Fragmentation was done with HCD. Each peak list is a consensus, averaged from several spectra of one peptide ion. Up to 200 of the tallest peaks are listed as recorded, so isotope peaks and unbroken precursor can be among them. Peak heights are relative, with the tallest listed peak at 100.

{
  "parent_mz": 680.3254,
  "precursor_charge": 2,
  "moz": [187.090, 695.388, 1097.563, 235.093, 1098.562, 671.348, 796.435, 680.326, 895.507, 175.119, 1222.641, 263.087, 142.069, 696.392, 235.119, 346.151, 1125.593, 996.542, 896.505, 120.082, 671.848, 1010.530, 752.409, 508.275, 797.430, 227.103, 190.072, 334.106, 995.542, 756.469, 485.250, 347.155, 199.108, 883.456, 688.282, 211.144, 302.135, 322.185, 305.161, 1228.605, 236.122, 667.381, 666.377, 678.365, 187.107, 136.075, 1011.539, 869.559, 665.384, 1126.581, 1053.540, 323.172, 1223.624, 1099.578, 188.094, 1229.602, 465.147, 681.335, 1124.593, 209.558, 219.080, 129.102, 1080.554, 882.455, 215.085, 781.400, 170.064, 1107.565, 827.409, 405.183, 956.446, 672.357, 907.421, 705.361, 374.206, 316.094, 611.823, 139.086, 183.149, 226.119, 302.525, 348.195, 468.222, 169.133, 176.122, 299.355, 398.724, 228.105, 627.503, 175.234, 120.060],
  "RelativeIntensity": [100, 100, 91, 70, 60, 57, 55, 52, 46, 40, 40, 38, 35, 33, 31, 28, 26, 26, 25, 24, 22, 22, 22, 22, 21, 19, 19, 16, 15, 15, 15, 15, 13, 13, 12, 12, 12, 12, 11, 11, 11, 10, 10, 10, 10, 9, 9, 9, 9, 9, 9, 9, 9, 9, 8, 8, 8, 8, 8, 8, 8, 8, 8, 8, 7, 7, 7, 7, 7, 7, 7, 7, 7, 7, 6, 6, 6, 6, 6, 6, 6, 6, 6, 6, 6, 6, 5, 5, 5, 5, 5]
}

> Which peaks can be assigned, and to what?
175.119 = y1 +R; 322.185 = y2 +F; 485.250 = y3 +Y; 695.388 = y5 +PI; 348.195 = y5++; 796.435 = y6 +T; 398.724 = y6++; 895.507 = y7 +V; 1010.530 = y8 +D; 1097.563 = y9 +S; 1228.605 = y10 +M; 263.087 = b2 +MM; 465.147 = b4 +SD; 305.161 = y2-NH3; 468.222 = y3-NH3; 678.365 = y5-NH3; 235.093 = a2; 680.326 = precursor++; 183.149 = PI-CO internal; 199.108 = TP internal; 211.144 = PI internal; 219.080 = MS internal; 302.135 = SDV internal; 316.094 = MSD-H2O internal; 334.106 = MSD internal; 374.206 = PIY internal; 120.082 = immonium F; 136.075 = immonium Y; 176.122 = y1 M+1; 696.392 = y5 M+1; 797.430 = y6 M+1; 896.505 = y7 M+1; 1011.539 = y8 M+1; 1098.562 = y9 M+1; 1099.578 = y9 M+2; 1229.602 = y10 M+1

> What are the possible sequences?
MMSDVTPIYFR
How sure: 99%

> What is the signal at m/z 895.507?
The peak at m/z 895.507 belongs to y7, i.e. the last 7 residues (VTPIYFR), charge 1+.

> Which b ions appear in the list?
b2 and b4.

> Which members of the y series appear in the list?
y1, y2, y3, y5, y6, y7, y8, y9 and y10.